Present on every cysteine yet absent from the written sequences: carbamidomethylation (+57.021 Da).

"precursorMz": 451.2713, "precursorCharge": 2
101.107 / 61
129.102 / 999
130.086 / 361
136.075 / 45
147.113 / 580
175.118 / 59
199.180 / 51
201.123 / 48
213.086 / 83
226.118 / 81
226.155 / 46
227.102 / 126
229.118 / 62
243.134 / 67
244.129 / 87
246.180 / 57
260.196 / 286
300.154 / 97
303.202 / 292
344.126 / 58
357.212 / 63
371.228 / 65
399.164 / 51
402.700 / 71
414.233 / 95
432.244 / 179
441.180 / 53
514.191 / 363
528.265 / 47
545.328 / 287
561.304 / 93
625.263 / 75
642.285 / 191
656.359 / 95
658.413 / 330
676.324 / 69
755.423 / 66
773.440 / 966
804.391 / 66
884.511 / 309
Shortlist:
  KDILEGVK, high
Calculated mass: 900.5280 Da
Error: +0.0 ppm
Explained intensity: 71%
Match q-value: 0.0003
Measured neutral mass: 900.528 Da
Order taken from the database: none
Annotation: 101.107 [a1]; 129.102 [y1-H2O]; 130.086 [y1-NH3]; 147.113 [y1]; 201.123 [internal DI-CO]; 226.118 [b2-H2O]; 227.102 [b2-NH3]; 229.118 [internal DI]; 243.134 [internal LE]; 244.129 [b2]; 246.180 [y2]; 300.154 [internal LEG]; 303.202 [y3]; 357.212 [b3]; 414.233 [y4-H2O]; 432.244 [y4]; 545.328 [y5]; 656.359 [b6]; 658.413 [y6]; 755.423 [b7]; 773.440 [y7]

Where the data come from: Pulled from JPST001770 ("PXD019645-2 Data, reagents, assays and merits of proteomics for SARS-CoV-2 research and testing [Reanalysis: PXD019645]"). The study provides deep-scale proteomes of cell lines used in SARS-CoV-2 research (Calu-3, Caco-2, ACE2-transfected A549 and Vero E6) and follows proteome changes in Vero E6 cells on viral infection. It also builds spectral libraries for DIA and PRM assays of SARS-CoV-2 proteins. Proteolysis was carried out with trypsin. The mass spectrometer used for acquisition was Orbitrap Fusion Lumos.